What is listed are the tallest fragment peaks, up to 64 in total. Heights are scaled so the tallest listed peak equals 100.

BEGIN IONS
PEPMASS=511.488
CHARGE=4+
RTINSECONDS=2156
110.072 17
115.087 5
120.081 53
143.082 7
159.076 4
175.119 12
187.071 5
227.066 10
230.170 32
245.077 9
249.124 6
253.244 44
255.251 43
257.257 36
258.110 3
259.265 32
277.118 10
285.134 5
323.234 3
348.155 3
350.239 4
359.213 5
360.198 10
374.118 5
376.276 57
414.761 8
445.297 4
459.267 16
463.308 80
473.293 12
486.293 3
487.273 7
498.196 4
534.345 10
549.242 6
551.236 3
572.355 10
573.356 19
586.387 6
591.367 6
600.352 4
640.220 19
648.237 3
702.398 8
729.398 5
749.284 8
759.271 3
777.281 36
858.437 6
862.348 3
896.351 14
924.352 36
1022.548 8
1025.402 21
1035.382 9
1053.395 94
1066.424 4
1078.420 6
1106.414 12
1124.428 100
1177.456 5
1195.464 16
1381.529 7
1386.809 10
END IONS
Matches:
  [Acetyl]-SDEEHHFEAAADAGASK[TMT6plex]	0.99
Matched intensity: 70% | Neutral mass: 2041.923 Da | Residues the ladder does not order: S1-D2, E4-H5, A11-D12
Ion assignments:
mz,ion
110.072,immonium H
115.087,AA-CO internal
120.081,immonium F
143.082,AA internal
159.076,AS internal
187.071,AD internal
227.066,b2-H2O
230.170,cleaved tag
245.077,b2
249.124,FE-CO internal
258.110,AAD internal
277.118,FE internal
285.134,HF internal
348.155,FEA internal
374.118,b3
376.276,y1
445.297,y2-H2O
463.308,y2
534.345,y3
551.236,EHHF internal
573.356,y4-H2O
591.367,y4
640.220,b5
749.284,a6
759.271,b6-H2O
777.281,b6
896.351,a7
924.352,b7
1025.402,a8
1035.382,b8-H2O
1053.395,b8
1106.414,b9-H2O
1124.428,b9
1177.456,b10-H2O
1195.464,b10
1381.529,b12

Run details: The sample material stems from Lathyrus oleraceus subsp. oleraceus. The sample: material: seed protein isolate. Protease: trypsin. MS instrument: Q Exactive.